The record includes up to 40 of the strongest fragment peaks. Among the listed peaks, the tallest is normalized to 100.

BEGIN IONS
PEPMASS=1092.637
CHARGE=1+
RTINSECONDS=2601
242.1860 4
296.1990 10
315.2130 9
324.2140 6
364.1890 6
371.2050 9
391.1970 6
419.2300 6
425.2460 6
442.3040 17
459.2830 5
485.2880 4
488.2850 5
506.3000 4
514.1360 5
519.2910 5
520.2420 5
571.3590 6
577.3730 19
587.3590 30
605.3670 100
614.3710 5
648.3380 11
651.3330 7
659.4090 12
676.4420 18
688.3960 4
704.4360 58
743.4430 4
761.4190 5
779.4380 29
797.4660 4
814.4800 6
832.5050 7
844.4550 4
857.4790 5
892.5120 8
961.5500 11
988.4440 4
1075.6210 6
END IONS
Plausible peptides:
1. VTLKYVQEL | 99%
Formula: C51H85N11O15
Monoisotopic mass: 1091.6227 Da
Matched intensity: 74%
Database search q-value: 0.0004
Organism: Homo sapiens
Observed mass: 1091.630 Da
Order not fixed by the main ion series: V1-T2
Peaks accounted for:
242.1860  LK internal
391.1970  YVQ internal
442.3040  b_4
488.2850  y_4
506.3000  TLKY internal
519.2910  KYVQ internal
520.2420  YVQE internal
577.3730  a_5
587.3590  b_5-H2O
605.3670  b_5
651.3330  y_5
676.4420  a_6
704.4360  b_6
761.4190  y_6-H2O
779.4380  y_6
814.4800  b_7-H2O
832.5050  b_7
892.5120  y_7
961.5500  b_8
1075.6210  prec-NH3

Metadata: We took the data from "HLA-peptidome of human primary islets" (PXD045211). This one is from Homo sapiens. Experimental condition: material: pancreatic islets; clinical group: non-diabetic donor; treatment: none (untreated); extract: HLA class I-bound peptides (W6/32 immunoprecipitation). No enzymatic digestion preceded the measurement of these peptides. The measurements were made on timsTOF SCP.